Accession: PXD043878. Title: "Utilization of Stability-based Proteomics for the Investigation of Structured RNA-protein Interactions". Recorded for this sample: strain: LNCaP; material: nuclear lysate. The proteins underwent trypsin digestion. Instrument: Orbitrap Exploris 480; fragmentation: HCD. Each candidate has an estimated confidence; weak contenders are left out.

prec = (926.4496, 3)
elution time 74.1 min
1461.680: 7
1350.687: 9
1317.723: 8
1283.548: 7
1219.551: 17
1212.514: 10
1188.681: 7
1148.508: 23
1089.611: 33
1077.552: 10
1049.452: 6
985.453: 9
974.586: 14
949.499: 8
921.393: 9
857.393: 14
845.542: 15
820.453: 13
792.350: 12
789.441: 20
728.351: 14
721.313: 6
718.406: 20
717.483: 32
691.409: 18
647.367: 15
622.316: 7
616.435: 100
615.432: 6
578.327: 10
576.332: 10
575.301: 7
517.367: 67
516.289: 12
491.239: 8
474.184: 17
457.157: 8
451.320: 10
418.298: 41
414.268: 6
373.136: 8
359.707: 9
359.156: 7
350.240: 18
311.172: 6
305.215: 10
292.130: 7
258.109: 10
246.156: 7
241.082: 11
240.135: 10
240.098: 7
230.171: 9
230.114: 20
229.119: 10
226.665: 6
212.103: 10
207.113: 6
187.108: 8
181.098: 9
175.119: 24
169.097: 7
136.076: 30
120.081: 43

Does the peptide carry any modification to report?
Yes, modified as follows: a TMTpro tag on the N-terminus, oxidation on M16 and oxidation on M17.

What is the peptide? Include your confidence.
1) (tmtpro)-LVVTQEDVELAYQEAM(ox)M(ox)NMAR [90%]
2) (tmtpro)-LVVTQEDVELAYQEAM(ox)MNM(ox)AR [5%]
The site of the modification is ambiguous.

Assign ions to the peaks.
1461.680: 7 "?"
1350.687: 9 "?"
1317.723: 8 "b9"
1283.548: 7 "y11-CH4SO"
1219.551: 17 "?"
1212.514: 10 "y10-CH4SO"
1188.681: 7 "b8"
1148.508: 23 "?"
1089.611: 33 "b7"
1077.552: 10 "?"
1049.452: 6 "y9-CH4SO"
985.453: 9 "?"
974.586: 14 "b6"
949.499: 8 "?"
921.393: 9 "y8-CH4SO"
857.393: 14 "?"
845.542: 15 "b5"
820.453: 13 "?"
792.350: 12 "y7-CH4SO"
789.441: 20 "?"
728.351: 14 "?"
721.313: 6 "y18^3+"
718.406: 20 "?"
717.483: 32 "b4"
691.409: 18 "?"
647.367: 15 "?"
622.316: 7 "?"
616.435: 100 "b3"
615.432: 6 "?"
578.327: 10 "?"
576.332: 10 "?"
575.301: 7 "?"
517.367: 67 "b2"
516.289: 12 "?"
491.239: 8 "y4"
474.184: 17 "internal-TQED"
457.157: 8 "?"
451.320: 10 "?"
418.298: 41 "b1"
414.268: 6 "?"
373.136: 8 "internal-QED"
359.707: 9 "?"
359.156: 7 "internal-TQE"
350.240: 18 "?"
311.172: 6 "?"
305.215: 10 "tag ion"
292.130: 7 "internal-YQ"
258.109: 10 "internal-QE"
246.156: 7 "y2"
241.082: 11 "?"
240.135: 10 "?"
240.098: 7 "internal-QE-H2O"
230.171: 9 "?"
230.114: 20 "internal-TQ"
229.119: 10 "internal-VE"
226.665: 6 "?"
212.103: 10 "internal-TQ-H2O"
207.113: 6 "?"
187.108: 8 "?"
181.098: 9 "?"
175.119: 24 "y1"
169.097: 7 "?"
136.076: 30 "immonium Y"
120.081: 43 "?"